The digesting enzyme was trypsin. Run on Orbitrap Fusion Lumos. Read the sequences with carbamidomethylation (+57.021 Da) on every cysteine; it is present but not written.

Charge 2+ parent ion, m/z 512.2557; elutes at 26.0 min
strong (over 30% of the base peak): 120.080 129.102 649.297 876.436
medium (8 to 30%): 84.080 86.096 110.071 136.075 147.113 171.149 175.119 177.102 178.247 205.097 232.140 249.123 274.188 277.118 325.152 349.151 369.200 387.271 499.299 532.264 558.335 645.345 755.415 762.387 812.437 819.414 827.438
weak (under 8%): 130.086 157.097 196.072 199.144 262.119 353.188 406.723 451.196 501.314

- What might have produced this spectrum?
  FGGGM[Oxidation]GNIVR
Conf.: firm

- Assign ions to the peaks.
  86.10 is imm(L/I), 120.08 is imm(F), 175.12 is y1, 177.10 is a2, 205.10 is b2, 262.12 is b3, 274.19 is y2, 353.19 is y6++, 387.27 is y3, 501.31 is y4, 558.34 is y5, 755.42 is y8-CH4SO, 762.39 is y7, 812.44 is y9-CH4SO, 819.41 is y8, 876.44 is y9